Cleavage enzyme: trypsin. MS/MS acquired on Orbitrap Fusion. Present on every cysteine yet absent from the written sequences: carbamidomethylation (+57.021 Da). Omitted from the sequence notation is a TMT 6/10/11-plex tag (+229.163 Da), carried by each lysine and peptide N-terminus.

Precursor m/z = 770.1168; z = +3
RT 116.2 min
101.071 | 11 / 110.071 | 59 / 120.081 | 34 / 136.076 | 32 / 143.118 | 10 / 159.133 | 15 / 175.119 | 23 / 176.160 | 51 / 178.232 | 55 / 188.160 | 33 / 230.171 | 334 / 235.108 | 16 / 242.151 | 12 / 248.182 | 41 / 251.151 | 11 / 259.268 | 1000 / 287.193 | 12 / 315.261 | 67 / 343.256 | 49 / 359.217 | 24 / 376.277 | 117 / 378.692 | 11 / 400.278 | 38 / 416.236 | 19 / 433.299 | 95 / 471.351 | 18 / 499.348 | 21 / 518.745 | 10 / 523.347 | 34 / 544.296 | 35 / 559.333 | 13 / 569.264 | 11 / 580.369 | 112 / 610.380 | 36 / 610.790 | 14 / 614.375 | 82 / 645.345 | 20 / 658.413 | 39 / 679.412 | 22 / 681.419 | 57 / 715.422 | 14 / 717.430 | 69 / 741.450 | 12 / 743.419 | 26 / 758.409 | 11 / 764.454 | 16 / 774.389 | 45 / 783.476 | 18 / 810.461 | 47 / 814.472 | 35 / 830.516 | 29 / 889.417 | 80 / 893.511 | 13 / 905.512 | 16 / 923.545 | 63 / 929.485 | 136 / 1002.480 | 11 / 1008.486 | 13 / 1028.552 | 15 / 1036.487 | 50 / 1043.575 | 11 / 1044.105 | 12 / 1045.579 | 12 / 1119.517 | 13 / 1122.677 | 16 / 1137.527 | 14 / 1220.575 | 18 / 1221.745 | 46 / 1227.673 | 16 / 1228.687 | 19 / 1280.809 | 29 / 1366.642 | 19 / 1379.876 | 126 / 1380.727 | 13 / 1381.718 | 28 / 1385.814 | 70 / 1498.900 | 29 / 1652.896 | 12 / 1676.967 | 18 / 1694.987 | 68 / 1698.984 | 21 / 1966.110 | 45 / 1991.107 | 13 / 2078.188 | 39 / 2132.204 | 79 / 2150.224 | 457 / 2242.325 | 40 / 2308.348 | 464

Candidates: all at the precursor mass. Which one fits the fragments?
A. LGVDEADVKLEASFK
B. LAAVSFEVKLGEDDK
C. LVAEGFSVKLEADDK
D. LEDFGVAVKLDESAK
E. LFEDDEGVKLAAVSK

A, LGVDEADVKLEASFK.

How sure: very strong, 99%
Ion assignments:
- imm. F, 120.081
- tag ion, 230.171
- a1, 315.261
- b1, 343.256
- y1, 376.277
- b2, 400.278
- a3, 471.351
- b3, 499.348
- y2, 523.347
- y3, 610.380
- b4, 614.375
- y4, 681.419
- a5, 715.422
- b5, 743.419
- p-NH3+++, 764.454
- y10++, 783.476
- y5, 810.461
- b11++, 814.472
- b13++, 893.511
- y12++, 905.512
- y6, 923.545
- b7, 929.485
- b8, 1028.552
- y7, 1280.809
- y8, 1379.876
- b9, 1385.814
- b10, 1498.900
- y11-H2O, 1676.967
- y11, 1694.987
- b12, 1698.984
- y14, 1966.110
- p, 2308.348